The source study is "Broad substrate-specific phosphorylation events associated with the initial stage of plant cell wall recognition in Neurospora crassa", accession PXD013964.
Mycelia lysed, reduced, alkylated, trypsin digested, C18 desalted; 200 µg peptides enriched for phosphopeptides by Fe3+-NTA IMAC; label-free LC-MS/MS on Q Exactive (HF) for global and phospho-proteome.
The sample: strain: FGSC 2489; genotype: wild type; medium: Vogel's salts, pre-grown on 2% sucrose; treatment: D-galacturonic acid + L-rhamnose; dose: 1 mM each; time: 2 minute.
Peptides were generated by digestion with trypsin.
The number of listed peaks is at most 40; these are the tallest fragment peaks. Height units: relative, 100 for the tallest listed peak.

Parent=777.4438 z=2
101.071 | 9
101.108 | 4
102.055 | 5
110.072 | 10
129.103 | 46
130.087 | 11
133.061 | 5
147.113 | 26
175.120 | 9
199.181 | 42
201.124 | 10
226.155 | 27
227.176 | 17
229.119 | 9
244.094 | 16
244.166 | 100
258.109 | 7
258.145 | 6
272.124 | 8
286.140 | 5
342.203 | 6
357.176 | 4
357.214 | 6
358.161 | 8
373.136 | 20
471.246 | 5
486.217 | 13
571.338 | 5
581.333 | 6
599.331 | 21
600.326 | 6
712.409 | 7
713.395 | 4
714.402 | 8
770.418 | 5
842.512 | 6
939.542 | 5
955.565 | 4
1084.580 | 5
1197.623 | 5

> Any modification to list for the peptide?
None.

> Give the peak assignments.
147.113 = y1 +K, 244.166 = y2 +P, 714.402 = y6, 842.512 = y7 +K, 955.565 = y8 +I, 227.176 = b2 +II, 342.203 = b3 +D, 939.542 = b8, 1197.623 = b10 +EE, 599.331 = b10++, 129.103 = y1-H2O, 130.087 = y1-NH3, 226.155 = y2-H2O, 199.181 = a2, 201.124 = int. ID-CO, 229.119 = int. ID, 244.094 = int. DQ, 258.109 = int. QE, 357.176 = int. IDQ, 357.214 = int. KVE, 358.161 = int. VEE, 373.136 = int. DQE, 471.246 = int. VEEI, 486.217 = int. IDQE, 101.071 = imm Q, 101.108 = imm K, 102.055 = imm E

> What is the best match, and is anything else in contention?
#1 IIDQEIKVEEIPK: confident, 99%

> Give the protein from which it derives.
Glycerol-3-phosphate dehydrogenase [NAD(+)] (NCU00742, Q7SED6), residues 509 to 521.

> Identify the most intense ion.
Peak m/z 244.166 -> y2: the last 2 residues (PK), charge 1+.

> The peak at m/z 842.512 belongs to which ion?
You are looking at y7 at m/z 842.512, which corresponds to the last 7 residues (KVEEIPK), charge 1+.

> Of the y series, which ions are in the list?
y1, y2, y6, y7 and y8.